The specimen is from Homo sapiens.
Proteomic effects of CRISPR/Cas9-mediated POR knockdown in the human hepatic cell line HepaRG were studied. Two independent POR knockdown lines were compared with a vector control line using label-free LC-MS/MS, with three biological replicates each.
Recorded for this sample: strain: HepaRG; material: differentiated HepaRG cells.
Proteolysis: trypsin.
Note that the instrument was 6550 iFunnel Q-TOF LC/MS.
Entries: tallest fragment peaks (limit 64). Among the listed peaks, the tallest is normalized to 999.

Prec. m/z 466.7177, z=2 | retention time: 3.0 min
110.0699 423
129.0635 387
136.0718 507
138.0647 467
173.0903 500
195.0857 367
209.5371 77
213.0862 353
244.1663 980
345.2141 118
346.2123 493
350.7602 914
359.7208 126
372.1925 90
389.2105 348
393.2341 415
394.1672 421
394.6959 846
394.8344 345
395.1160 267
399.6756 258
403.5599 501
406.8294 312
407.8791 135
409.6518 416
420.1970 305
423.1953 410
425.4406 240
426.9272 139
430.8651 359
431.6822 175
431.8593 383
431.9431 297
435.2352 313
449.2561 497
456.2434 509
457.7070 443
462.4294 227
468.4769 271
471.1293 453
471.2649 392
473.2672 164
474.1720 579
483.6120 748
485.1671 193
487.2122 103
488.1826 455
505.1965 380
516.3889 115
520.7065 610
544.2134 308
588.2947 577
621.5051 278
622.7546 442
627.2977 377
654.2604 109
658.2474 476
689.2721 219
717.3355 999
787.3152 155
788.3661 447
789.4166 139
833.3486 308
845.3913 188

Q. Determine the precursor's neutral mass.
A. 931.421 Da, obtained as 2 × (m/z − 1.00728).

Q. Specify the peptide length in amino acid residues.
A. It has 9 residues.

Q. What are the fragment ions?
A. 244.1663 -> y2 +PK, 345.2141 -> y3 +T, 473.2672 -> y4 +Q, 588.2947 -> y5 +D, 717.3355 -> y6 +E, 788.3661 -> y7 +A, 394.6959 -> y7²⁺, 845.3913 -> y8 +G, 423.1953 -> y8²⁺, 689.2721 -> b7, 456.2434 -> y4-NH3, 457.7070 -> precursor-H2O²⁺

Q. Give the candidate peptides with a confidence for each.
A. SGAEDQTPK (confidence 99%)

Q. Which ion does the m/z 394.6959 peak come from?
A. m/z 394.6959 is identified as y7²⁺, representing the last 7 residues (AEDQTPK), charge 2+.

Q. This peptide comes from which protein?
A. Trans-Golgi network integral membrane protein 2 (TGOLN2, O43493), residues 196 to 204.